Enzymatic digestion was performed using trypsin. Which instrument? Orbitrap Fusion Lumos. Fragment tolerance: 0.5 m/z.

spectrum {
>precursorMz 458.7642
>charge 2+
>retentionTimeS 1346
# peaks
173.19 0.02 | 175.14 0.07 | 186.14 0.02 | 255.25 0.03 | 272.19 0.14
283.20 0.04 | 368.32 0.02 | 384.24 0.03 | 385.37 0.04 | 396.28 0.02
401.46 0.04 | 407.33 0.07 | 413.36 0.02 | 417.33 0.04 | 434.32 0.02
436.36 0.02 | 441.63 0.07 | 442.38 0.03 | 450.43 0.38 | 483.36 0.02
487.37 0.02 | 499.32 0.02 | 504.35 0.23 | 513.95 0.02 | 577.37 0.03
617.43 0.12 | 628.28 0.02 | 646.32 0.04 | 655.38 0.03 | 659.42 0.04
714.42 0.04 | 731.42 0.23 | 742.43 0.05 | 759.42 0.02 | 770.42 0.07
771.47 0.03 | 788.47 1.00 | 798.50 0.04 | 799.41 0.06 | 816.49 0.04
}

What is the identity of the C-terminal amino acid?
Arginine, symbol R.

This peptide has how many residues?
8 residues long.

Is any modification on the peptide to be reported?
Modifications to report: none.

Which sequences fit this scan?
KGNLSLER
Probability correct: 99%

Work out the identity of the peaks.
ion	m/z
y7	788.47
y6	731.42
y4	504.35
a3	272.19
y5	617.43
y7-H2O	770.42
y1	175.14
b7	742.43
y3	417.33
b3-NH3	283.20
b4-NH3	396.28
b4	413.36
b2	186.14
b5-NH3	483.36

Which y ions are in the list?
y1, y3, y4, y5, y6 and y7.